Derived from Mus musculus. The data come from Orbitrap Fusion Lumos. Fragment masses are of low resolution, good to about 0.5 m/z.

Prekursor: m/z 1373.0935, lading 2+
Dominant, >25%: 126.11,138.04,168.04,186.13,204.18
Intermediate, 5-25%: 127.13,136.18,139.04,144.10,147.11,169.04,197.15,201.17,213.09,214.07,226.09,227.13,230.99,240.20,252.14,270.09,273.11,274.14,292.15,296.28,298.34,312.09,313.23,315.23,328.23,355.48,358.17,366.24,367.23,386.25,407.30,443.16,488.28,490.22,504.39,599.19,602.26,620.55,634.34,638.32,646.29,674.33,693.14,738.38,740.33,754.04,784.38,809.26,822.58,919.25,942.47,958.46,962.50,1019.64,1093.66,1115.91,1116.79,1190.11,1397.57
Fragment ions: none made
Putative peptide: unassigned
Neutral mass: 2744.172 Da